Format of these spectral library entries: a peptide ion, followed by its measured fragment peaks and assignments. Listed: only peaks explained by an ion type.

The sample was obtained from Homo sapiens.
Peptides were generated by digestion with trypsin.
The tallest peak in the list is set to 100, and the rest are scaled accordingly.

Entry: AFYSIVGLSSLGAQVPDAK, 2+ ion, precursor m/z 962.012
382.174 19 b3+
398.170 8 int. FYS
412.214 8 y4-H2O+
430.226 100 y4+
451.191 22 b4-H2O+
469.211 13 b4+
529.299 10 y5+
564.280 61 b5-H2O+
653.367 12 a6+
657.358 13 y6+
681.361 7 b6+
728.397 11 y7+
785.405 17 y8+
898.495 12 y9+
985.528 18 y10+
1072.559 13 y11+
1242.663 50 y13+
1341.733 41 y14+
ID confidence: secure

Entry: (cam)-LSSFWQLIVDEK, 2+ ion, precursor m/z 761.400
240.131 21 b2-H2O+
258.142 31 b2+
276.153 11 y2+
327.165 61 b3-H2O+
391.180 59 y3+
474.232 49 b4-H2O+
490.250 89 y4+
492.247 41 b4+
515.781 19 y8++
603.328 60 y5+
650.333 19 a5+
678.324 30 b5+
716.417 64 y6+
806.383 15 b6+
827.450 26 y7-NH3+
844.469 50 y7+
919.465 29 b7+
1030.553 83 y8+
1177.630 24 y9+
1178.625 32 y9+ isotope
1264.665 100 y10+
1351.691 46 y11+
1352.693 49 y11+ isotope
ID confidence: probable